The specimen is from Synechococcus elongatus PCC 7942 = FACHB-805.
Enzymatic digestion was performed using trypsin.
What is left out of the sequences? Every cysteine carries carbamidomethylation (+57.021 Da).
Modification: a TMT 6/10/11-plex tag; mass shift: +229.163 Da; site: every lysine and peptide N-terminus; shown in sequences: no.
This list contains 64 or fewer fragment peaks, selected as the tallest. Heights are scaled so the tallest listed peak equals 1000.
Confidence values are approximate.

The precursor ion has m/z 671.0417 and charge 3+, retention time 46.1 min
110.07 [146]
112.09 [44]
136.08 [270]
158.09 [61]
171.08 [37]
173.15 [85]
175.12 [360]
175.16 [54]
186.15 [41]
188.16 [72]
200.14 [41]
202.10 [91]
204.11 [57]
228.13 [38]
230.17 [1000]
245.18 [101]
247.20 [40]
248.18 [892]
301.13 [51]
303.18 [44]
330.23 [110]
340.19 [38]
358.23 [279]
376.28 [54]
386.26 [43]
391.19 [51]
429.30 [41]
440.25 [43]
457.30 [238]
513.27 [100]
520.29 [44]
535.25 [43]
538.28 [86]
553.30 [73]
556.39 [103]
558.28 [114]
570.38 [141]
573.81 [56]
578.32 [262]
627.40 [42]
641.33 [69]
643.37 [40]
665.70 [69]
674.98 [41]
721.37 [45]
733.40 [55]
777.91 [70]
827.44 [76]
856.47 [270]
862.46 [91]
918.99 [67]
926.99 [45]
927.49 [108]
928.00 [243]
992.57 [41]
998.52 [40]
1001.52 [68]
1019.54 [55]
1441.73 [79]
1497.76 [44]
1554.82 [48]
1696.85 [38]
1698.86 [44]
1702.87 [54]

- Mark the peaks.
  175.12 y1; 391.19 y3; 440.25 y5(2+); 992.57 y6; 578.32 y7(2+); 1441.73 y10; 721.37 y10(2+); 1554.82 y11; 777.91 y11(2+); 827.44 y12(2+); 358.23 b1; 457.30 b2; 570.38 b3; 627.40 b4; 856.47 b6; 1019.54 b7; 158.09 y1-NH3; 862.46 y5-NH3; 1001.52 b7-H2O; 330.23 a1; 429.30 a2; 112.09 R-NH3 immonium; 136.08 Y immonium; 230.17 whole tag

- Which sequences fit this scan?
  QVLGNDYIMKSER (99%)